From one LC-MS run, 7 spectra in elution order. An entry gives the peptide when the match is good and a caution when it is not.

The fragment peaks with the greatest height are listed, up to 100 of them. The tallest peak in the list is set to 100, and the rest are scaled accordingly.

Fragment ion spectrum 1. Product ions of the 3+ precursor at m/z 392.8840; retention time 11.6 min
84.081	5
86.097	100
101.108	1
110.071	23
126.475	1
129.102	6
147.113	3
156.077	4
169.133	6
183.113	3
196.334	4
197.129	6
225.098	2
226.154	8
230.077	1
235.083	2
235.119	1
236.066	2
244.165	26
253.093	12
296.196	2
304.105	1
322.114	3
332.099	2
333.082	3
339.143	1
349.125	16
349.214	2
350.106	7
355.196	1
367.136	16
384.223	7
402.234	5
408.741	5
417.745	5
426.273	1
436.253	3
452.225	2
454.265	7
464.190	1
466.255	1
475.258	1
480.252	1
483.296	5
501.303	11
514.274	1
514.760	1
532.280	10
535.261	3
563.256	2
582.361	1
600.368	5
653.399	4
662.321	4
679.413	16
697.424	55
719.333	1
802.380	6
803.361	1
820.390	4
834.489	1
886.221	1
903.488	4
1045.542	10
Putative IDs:
1) INDHPVVGTPK: almost certain
Error: +0.3 ppm | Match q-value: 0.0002 | From protein: Multicopper oxidase (SMACR_03042, A0A8S8ZTW7) | Taxon: Sordaria macrospora | Termini: one end was not made by the enzyme
Annotated peaks: [(147.113, "y1"), (244.165, "y2"), (402.234, "y4"), (501.303, "y5"), (600.368, "y6"), (697.424, "y7"), (349.214, "y7²⁺"), (834.489, "y8"), (417.745, "y8²⁺"), (475.258, "y9²⁺"), (532.280, "y10²⁺"), (129.102, "y1-H2O"), (226.154, "y2-H2O"), (384.223, "y4-H2O"), (483.296, "y5-H2O"), (582.361, "y6-H2O"), (679.413, "y7-H2O"), (408.741, "y8-H2O²⁺"), (466.255, "y9-H2O²⁺"), (1045.542, "y10-H2O"), (169.133, "internal PV-CO"), (197.129, "internal PV"), (225.098, "internal DH-CO"), (230.077, "internal ND"), (235.119, "internal HP"), (253.093, "internal DH"), (296.196, "internal PVV"), (355.196, "internal VGTP"), (367.136, "internal NDH"), (454.265, "internal PVVGT"), (464.190, "internal NDHP"), (84.081, "imm. K-NH3"), (86.097, "imm. L/I"), (101.108, "imm. K"), (110.071, "imm. H")]

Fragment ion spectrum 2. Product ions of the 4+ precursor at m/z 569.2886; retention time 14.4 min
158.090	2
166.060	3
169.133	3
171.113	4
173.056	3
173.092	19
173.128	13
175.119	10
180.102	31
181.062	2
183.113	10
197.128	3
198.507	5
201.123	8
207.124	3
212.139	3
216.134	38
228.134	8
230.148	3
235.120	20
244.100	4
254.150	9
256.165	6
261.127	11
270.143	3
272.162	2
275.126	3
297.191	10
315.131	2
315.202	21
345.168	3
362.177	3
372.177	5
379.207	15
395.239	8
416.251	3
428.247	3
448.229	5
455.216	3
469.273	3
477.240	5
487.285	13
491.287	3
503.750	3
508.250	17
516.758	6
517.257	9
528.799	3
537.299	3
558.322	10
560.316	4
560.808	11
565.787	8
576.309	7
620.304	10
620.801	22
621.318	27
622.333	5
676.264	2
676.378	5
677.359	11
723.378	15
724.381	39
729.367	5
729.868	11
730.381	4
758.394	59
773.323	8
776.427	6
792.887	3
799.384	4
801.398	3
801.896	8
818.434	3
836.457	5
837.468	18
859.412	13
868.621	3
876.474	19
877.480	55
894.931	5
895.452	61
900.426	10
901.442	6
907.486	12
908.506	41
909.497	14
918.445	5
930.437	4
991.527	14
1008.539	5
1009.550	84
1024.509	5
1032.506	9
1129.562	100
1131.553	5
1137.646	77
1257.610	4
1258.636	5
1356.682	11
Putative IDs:
1) SKVTAAN[+0.9840]GSTVQPHHHLEGFR: almost certain
Error: -2.1 ppm | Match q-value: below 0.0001 | From protein: Catalase (SMACR_04557, A0A8S8ZIV8) | Taxon: Sordaria macrospora
Annotated peaks: [(175.119, "y1"), (379.207, "y3"), (508.250, "y4"), (758.394, "y6"), (895.452, "y7"), (448.229, "y7²⁺"), (1032.506, "y8"), (516.758, "y8²⁺"), (1129.562, "y9"), (1257.610, "y10"), (1356.682, "y11"), (729.367, "y12²⁺"), (801.398, "y14²⁺"), (620.304, "y17³⁺"), (216.134, "b2"), (315.202, "b3"), (416.251, "b4"), (487.285, "b5"), (558.322, "b6"), (730.381, "b8"), (918.445, "b10"), (158.090, "y1-NH3"), (362.177, "y3-NH3"), (620.801, "y10-NH3²⁺"), (792.887, "y14-NH3²⁺"), (297.191, "b3-H2O"), (469.273, "b5-H2O"), (799.384, "b9-H2O"), (254.150, "internal VTA-H2O"), (272.162, "internal VTA"), (315.131, "internal AAN[+0.9840]G"), (372.177, "internal PHH")]

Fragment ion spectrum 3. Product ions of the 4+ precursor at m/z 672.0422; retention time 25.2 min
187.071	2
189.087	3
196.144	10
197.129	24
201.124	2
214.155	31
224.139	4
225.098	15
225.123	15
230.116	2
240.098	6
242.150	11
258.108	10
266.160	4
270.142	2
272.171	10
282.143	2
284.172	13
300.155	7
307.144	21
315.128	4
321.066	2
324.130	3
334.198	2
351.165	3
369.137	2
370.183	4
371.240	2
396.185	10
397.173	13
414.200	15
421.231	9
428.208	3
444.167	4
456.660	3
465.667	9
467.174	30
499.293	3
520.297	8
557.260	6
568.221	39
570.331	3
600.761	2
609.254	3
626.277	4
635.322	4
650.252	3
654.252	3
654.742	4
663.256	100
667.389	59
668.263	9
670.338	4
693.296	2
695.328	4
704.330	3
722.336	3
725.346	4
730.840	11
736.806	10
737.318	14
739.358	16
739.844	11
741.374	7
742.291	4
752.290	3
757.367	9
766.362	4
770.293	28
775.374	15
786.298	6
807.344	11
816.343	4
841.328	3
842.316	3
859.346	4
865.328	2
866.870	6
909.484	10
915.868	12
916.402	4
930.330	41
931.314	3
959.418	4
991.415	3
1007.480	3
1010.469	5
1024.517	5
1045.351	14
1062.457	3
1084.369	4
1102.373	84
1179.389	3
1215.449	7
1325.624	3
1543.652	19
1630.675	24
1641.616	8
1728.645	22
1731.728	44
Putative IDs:
1) LGEQELSVTSASGEHADS[+79.9663]GDDVHHK: more likely than not
2) LGEQELSVTSAS[+79.9663]GEHADSGDDVHHK: less likely
Same sequence; the site is what is uncertain.
From protein: RRM domain-containing protein (SMACR_00702, A0A8S8ZWS9) | Taxon: Sordaria macrospora
Annotated peaks for the first candidate: [(284.172, "y2"), (421.231, "y3"), (520.297, "y4"), (635.322, "y5"), (742.291, "y13²⁺"), (1641.616, "y15"), (1728.645, "y16"), (300.155, "b3"), (428.208, "b4"), (557.260, "b5"), (670.338, "b6"), (757.367, "b7"), (266.160, "y2-H2O"), (991.415, "y9-H3PO4"), (1062.457, "y10-H3PO4"), (693.296, "y13-H3PO4²⁺"), (736.806, "y14-H3PO4²⁺"), (1543.652, "y15-H3PO4"), (1630.675, "y16-H3PO4"), (1731.728, "y17-H3PO4"), (959.418, "y19-H3PO4²⁺"), (282.143, "b3-H2O"), (739.358, "b7-H2O"), (315.128, "internal GEQ"), (324.130, "internal GEH")]

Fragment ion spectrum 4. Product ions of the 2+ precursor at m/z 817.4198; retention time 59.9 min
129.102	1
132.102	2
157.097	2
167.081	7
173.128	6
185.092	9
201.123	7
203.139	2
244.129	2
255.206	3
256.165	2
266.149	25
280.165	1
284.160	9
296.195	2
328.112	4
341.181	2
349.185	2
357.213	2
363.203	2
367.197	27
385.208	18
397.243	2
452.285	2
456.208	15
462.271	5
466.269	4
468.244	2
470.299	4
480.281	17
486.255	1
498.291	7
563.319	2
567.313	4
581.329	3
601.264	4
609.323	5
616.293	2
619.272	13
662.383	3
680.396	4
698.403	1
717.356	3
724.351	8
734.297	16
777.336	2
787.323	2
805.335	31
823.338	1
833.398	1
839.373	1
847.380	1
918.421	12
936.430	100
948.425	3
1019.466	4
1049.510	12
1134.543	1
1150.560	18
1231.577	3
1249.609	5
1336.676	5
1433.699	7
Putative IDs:
1) VTPSVTIPDDKYDAL: almost certain
Error: +0.2 ppm | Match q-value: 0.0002 | From protein: Malate dehydrogenase (SMACR_07106, A0A8S8ZPP0) | Taxon: Sordaria macrospora | Termini: one end was not made by the enzyme
Annotated peaks: [(132.102, "y1"), (203.139, "y2"), (609.323, "y5"), (724.351, "y6"), (839.373, "y7"), (936.430, "y8"), (1049.510, "y9"), (1150.560, "y10"), (1336.676, "y12"), (1433.699, "y13"), (717.356, "y13²⁺"), (201.123, "b2"), (385.208, "b4"), (698.403, "b7"), (918.421, "y8-H2O"), (280.165, "b3-H2O"), (367.197, "b4-H2O"), (466.269, "b5-H2O"), (567.313, "b6-H2O"), (680.396, "b7-H2O"), (173.128, "a2"), (357.213, "a4"), (157.097, "internal PS-CO"), (167.081, "internal PS-H2O"), (185.092, "internal PS"), (244.129, "internal DK"), (266.149, "internal PSV-H2O"), (284.160, "internal PSV"), (328.112, "internal PDD"), (456.208, "internal PDDK"), (498.291, "internal PSVTI"), (619.272, "internal PDDKY"), (734.297, "internal PDDKYD")]

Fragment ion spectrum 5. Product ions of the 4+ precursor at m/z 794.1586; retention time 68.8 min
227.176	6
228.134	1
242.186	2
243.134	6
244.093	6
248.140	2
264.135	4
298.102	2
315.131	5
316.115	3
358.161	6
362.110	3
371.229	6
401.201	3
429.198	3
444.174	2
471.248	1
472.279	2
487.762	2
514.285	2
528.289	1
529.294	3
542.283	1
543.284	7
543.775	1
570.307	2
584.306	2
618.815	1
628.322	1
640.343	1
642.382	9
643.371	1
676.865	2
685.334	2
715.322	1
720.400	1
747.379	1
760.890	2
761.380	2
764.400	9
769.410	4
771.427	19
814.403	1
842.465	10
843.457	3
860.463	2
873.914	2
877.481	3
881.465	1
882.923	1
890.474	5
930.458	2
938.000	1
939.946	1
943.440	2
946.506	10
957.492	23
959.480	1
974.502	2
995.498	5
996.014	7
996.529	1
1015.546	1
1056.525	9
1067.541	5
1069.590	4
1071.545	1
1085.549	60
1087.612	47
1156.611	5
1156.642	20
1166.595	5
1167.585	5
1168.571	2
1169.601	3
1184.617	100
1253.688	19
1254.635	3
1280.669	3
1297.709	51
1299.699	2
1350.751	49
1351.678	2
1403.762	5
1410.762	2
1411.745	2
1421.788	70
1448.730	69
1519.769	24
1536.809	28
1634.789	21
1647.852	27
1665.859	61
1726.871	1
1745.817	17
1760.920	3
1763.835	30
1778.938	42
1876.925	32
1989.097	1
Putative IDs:
1) KLETGLEADQVLIEDAPPS[+79.9663]PIIGSTTSRR: almost certain
Error: +1.1 ppm | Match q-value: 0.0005 | From protein: AMP-activated protein kinase glycogen-binding domain-containing protein (SMACR_07073, A0A8S8ZLW7) | Taxon: Sordaria macrospora
Annotated peaks: [(764.400, "y7"), (877.481, "y8"), (1087.612, "y10"), (1254.635, "y11"), (1351.678, "y12"), (1448.730, "y13"), (1519.769, "y14"), (1634.789, "y15"), (1763.835, "y16"), (1876.925, "y17"), (995.498, "y18²⁺"), (1166.595, "y21²⁺"), (242.186, "b2"), (371.229, "b3"), (472.279, "b4"), (529.294, "b5"), (642.382, "b6"), (771.427, "b7"), (842.465, "b8"), (957.492, "b9"), (1085.549, "b10"), (543.284, "b10²⁺"), (1184.617, "b11"), (1297.709, "b12"), (747.379, "y7-NH3"), (860.463, "y8-NH3"), (1156.642, "y11-H3PO4"), (618.815, "y11-H2O²⁺"), (1253.688, "y12-H3PO4"), (1350.751, "y13-H3PO4"), (1421.788, "y14-H3PO4"), (1536.809, "y15-H3PO4"), (1665.859, "y16-H3PO4"), (1745.817, "y16-H2O"), (873.914, "y16-NH3²⁺"), (1778.938, "y17-H3PO4"), (930.458, "y17-NH3²⁺"), (946.506, "y18-H3PO4²⁺"), (1067.541, "b10-H2O"), (1167.585, "b11-NH3"), (584.306, "b11-NH3²⁺"), (1280.669, "b12-NH3"), (640.343, "b12-H2O²⁺"), (1156.611, "b22-H3PO4²⁺"), (227.176, "internal LI"), (228.134, "internal QV"), (243.134, "internal LE"), (244.093, "internal DQ"), (298.102, "internal EAD-H2O"), (315.131, "internal ADQ"), (316.115, "internal EAD"), (358.161, "internal IED"), (362.110, "internal PPS[+79.9663]"), (401.201, "internal LETG"), (429.198, "internal LEAD"), (444.174, "internal EADQ"), (471.248, "internal LIED"), (685.334, "internal PPS[+79.9663]PII")]

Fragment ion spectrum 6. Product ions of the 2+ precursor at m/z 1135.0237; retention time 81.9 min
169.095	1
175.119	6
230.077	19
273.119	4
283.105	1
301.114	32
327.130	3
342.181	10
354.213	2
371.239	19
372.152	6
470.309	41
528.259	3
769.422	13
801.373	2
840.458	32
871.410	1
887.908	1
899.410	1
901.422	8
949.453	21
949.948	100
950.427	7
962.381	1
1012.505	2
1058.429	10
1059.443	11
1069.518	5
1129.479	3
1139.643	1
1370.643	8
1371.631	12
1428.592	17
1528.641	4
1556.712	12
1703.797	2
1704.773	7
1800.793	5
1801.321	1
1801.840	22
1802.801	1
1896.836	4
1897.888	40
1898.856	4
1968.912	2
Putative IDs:
1) NDAAPPFWN[-17.0265]GFGGDAPSDVPVR: more likely than not
Annotated peaks: [(175.119, "y1"), (371.239, "y3"), (470.309, "y4"), (769.422, "y7"), (840.458, "y8"), (1012.505, "y10"), (1069.518, "y11"), (1370.643, "y14"), (1556.712, "y15"), (1703.797, "y16"), (1897.888, "y18"), (949.453, "y18²⁺"), (1968.912, "y19"), (230.077, "b2"), (301.114, "b3"), (372.152, "b4"), (899.410, "b8"), (354.213, "y3-NH3"), (283.105, "b3-H2O"), (273.119, "a3"), (871.410, "a8"), (169.095, "internal AP"), (342.181, "internal PPF"), (528.259, "internal PPFW")]

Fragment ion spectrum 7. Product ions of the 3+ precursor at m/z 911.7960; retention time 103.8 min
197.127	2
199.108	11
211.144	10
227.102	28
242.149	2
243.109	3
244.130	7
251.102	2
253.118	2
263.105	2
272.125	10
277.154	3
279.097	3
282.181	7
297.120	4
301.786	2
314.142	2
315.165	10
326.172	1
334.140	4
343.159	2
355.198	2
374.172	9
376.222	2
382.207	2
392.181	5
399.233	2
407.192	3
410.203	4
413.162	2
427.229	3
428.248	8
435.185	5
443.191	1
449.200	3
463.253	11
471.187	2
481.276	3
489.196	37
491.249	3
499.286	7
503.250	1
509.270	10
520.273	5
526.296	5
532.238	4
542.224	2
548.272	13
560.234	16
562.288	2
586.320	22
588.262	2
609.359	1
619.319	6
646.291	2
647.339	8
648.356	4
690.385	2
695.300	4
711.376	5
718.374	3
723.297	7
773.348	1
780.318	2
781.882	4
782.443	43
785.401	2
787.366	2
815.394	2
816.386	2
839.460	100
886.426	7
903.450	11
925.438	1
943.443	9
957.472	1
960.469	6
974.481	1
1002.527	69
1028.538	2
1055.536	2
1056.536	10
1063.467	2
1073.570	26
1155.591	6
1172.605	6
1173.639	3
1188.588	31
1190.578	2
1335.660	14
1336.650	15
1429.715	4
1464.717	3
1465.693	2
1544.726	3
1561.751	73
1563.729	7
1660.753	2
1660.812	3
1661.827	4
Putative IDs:
1) GVDYLVANAGIVPEFDAYGPVSALAD[-18.0106]K: highly likely
Error: -1.3 ppm | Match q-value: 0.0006 | From protein: Short chain dehydrogenase (SMACR_01191, A0A8S8ZXZ9) | Taxon: Sordaria macrospora
Annotated peaks: [(244.130, "y2"), (315.165, "y3"), (428.248, "y4"), (499.286, "y5"), (586.320, "y6"), (782.443, "y8"), (839.460, "y9"), (1002.527, "y10"), (1188.588, "y12"), (1335.660, "y13"), (1464.717, "y14"), (1561.751, "y15"), (272.125, "b3"), (435.185, "b4"), (548.272, "b5"), (647.339, "b6"), (718.374, "b7"), (903.450, "b9"), (960.469, "b10"), (1073.570, "b11"), (1660.812, "b16"), (227.102, "y2-NH3"), (481.276, "y5-H2O"), (1544.726, "y15-NH3"), (815.394, "b8-NH3"), (886.426, "b9-NH3"), (943.443, "b10-NH3"), (1055.536, "b11-H2O"), (1056.536, "b11-NH3"), (1155.591, "b12-NH3"), (407.192, "a4"), (520.273, "a5"), (690.385, "a7"), (197.127, "internal VP"), (242.149, "internal AGI"), (243.109, "internal NAG"), (251.102, "internal DY-CO"), (263.105, "internal FD"), (277.154, "internal YL"), (279.097, "internal DY"), (326.172, "internal VPE"), (334.140, "internal FDA"), (355.198, "internal PVSA"), (374.172, "internal PEF"), (376.222, "internal YLV"), (392.181, "internal DYL"), (489.196, "internal PEFD"), (491.249, "internal VDYL"), (560.234, "internal PEFDA"), (723.297, "internal PEFDAY"), (1661.827, "b16+i")]

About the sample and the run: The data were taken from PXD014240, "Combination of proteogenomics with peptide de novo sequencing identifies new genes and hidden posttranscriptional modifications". In terms of species, the sample is from Sordaria macrospora. The enzyme used for digestion was trypsin.